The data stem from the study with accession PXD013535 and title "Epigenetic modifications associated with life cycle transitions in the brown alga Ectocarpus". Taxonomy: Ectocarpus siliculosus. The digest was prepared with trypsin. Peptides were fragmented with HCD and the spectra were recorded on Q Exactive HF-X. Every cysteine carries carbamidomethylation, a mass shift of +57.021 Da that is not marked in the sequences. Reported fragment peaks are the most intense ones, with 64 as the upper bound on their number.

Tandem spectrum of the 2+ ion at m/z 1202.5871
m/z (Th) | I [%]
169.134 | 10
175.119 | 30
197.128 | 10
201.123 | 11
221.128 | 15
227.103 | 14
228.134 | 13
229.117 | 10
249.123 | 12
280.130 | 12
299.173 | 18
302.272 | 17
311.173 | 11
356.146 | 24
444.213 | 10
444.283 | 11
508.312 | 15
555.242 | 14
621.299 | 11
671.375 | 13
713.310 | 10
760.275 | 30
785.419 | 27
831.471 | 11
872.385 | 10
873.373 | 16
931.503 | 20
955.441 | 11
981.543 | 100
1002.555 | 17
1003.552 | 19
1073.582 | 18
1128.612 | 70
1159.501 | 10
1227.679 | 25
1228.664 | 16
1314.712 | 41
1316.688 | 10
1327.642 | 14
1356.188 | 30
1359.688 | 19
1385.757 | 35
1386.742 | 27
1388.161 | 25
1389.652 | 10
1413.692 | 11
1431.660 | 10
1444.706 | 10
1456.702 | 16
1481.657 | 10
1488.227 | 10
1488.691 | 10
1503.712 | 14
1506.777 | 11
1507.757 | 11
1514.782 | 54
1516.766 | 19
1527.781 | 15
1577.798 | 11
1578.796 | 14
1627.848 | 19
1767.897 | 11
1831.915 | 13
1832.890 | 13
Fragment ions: 508.312: y4, 671.375: y5, 785.419: y6, 981.543: y8, 1128.612: y9, 1227.679: y10, 1314.712: y11, 1385.757: y12, 1514.782: y13, 1627.848: y14, 1831.915: y16, 229.117: b2, 444.213: b4, 555.242: b5-H2O, 713.310: b7-CH4SO, 760.275: b7-NH3, 872.385: b8-H2O, 873.373: b8-NH3, 955.441: b9-CH4SO, 1159.501: b11-H2O, 1456.702: b14-CH4SO, 201.123: a2, 169.134: int. PV-CO, 197.128: int. PV, 221.128: int. FT-CO, 249.123: int. FT, 311.173: int. PVN, 621.299: int. PVNYF
Shortlist:
1) LDNTEGM[Oxidation]IEASVFPVNYFTLK: very high
Mods: oxidation on M7
Molecular formula: C109H166N24O35S
Intensity explained: 53%
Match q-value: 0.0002
From protein: Uncharacterized protein (Esi_0035_0078, D7FYU6)
Observed mass: 2403.160 Da